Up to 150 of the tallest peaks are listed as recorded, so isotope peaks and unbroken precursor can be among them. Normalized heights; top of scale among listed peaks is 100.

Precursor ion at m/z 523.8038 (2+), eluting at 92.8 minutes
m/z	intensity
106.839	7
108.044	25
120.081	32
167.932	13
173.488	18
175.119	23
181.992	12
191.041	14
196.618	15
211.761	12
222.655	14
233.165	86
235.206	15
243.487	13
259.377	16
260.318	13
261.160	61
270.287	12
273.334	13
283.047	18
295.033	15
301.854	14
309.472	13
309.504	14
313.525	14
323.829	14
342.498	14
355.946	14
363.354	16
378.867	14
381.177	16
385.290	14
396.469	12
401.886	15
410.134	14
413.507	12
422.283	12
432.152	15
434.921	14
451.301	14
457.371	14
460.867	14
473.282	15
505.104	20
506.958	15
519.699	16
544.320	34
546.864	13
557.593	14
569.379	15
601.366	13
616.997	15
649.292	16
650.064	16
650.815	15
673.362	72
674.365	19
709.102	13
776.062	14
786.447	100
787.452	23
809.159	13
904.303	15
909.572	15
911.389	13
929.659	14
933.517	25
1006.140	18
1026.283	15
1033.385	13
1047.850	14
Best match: LFLEALANR
Conf.: almost certain, 99%
Lower-ranked matches: none close
Mods: none
Formula: C48H79N13O13
Theoretical neutral mass: 1045.5920 Da
Intensity explained: 36%
Observed mass: 1045.593 Da
Order not shown by the fragments: L6-N8
Peak assignments:
175.119	y1
473.282	y4
544.320	y5
673.362	y6
786.447	y7
933.517	y8
261.160	b2
233.165	a2
120.081	imm(F)
674.365	y6 isotope
787.452	y7 isotope

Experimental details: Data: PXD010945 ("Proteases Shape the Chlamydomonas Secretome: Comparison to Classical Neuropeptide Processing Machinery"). The sample originates from Chlamydomonas reinhardtii. Experimental condition: material: soluble secretome of mating gametes; extract: SDS-PAGE gel slice, tryptic digest. Enzymatic digestion was performed using trypsin. The instrument in this experiment was Orbitrap Fusion.